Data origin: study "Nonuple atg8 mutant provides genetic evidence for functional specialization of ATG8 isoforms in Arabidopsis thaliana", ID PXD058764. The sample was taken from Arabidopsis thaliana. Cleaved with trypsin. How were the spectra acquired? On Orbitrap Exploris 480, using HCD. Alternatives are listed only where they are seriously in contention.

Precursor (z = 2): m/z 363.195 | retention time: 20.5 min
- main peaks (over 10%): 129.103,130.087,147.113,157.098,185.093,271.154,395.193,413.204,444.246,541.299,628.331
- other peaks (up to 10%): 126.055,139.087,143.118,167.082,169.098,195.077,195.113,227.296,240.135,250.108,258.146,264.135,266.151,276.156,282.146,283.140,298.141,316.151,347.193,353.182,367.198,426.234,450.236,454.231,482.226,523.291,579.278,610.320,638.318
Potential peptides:
#1 PSPPAEK: 90%
Modifications: none
Elemental formula: C32H52N8O11
Backbone bonds with an ion: 6 of 6
Observed mass: 724.375 Da
Identified fragments: 129.103 y_1-H2O | 130.087 y_1-NH3 | 147.113 y_1 | 157.098 a_2 | 167.082 b_2-H2O | 169.098 internal PA | 185.093 b_2 | 195.113 internal PP | 258.146 y_2-H2O | 264.135 b_3-H2O | 266.151 internal PPA | 271.154 y_5^2 | 276.156 y_2 | 282.146 b_3 | 298.141 internal PAE | 347.193 y_3 | 353.182 internal SPPA | 395.193 internal PPAE | 426.234 y_4-H2O | 444.246 y_4 | 450.236 b_5 | 523.291 y_5-H2O | 541.299 y_5 | 579.278 b_6 | 610.320 y_6-H2O | 628.331 y_6